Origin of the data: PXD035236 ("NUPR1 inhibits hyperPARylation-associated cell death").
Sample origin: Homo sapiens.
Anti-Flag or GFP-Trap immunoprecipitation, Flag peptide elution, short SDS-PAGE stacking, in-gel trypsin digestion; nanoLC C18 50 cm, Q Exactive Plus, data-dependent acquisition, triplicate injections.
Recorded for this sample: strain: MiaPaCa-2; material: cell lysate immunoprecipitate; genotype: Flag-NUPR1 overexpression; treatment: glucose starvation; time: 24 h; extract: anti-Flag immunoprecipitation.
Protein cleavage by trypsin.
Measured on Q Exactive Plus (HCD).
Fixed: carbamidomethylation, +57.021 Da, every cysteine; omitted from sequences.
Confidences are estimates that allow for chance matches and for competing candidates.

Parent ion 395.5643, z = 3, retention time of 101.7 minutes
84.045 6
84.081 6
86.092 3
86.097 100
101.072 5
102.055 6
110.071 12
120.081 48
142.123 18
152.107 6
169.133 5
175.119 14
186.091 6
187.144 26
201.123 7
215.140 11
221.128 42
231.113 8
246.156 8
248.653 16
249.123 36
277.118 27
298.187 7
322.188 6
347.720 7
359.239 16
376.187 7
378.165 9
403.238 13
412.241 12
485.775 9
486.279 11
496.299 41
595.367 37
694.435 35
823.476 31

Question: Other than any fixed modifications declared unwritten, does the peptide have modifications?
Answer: No reportable modification.

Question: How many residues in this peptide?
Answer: 10 amino acid residues.

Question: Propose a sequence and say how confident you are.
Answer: LTFEVVHLAR
P(correct): 0.99

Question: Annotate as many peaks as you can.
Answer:
imm E-H2O	84.045
imm L/I	86.097
imm E	102.055
imm H	110.071
imm F	120.081
y(1)	175.119
a(2)	187.144
b(2)	215.140
internal TF-CO	221.128
internal TF-H2O	231.113
y(2)	246.156
y(4)²⁺	248.653
internal TF	249.123
internal FE	277.118
y(5)²⁺	298.187
internal HLA	322.188
y(6)²⁺	347.720
y(3)	359.239
internal FEV	376.187
internal TFE	378.165
y(7)-H2O²⁺	403.238
y(7)²⁺	412.241
y(8)²⁺	485.775
y(8)²⁺+i	486.279
y(4)	496.299
y(5)	595.367
y(6)	694.435
y(7)	823.476

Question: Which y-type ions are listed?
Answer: y1, y2, y3, y4, y5, y6, y7 and y8.

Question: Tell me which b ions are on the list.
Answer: b2.